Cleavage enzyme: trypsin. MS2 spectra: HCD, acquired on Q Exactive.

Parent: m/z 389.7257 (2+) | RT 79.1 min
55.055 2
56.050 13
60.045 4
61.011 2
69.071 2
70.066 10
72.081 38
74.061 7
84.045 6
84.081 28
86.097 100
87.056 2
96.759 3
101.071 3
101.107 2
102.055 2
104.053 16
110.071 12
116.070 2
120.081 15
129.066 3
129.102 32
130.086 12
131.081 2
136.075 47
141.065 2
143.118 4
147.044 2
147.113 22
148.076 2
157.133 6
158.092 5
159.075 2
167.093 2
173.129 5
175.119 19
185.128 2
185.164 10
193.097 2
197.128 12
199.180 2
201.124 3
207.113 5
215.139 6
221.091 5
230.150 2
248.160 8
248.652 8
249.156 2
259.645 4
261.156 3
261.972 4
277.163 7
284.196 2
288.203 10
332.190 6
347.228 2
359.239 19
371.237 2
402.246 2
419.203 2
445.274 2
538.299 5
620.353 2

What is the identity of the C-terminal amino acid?
Lysine (K)

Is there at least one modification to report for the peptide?
No, none to report.

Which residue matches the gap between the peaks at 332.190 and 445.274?
The gap comes to 113.084. The residue that fits is leucine or isoleucine (L/I), residue mass 113.084.

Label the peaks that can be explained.
| m/z | ion |
|---|---|
| 84.081 | imm(K-NH3) |
| 86.097 | imm(L/I) |
| 87.056 | imm(N) |
| 101.107 | imm(K) |
| 129.102 | y1-H2O |
| 130.086 | y1-NH3 |
| 136.075 | imm(Y) |
| 147.113 | y1 |
| 193.097 | a2 |
| 221.091 | b2 |
| 261.156 | y2 |
| 284.196 | GLI internal |
| 332.190 | y3 |
| 445.274 | y4 |

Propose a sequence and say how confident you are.
1. YGLIANK [99%]

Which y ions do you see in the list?
y1, y2, y3 and y4.

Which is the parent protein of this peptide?
Calponin-homology (CH) domain-containing protein (TRIADDRAFT_62084, B3SCS9, Trichoplax adhaerens), residues 1691 to 1697.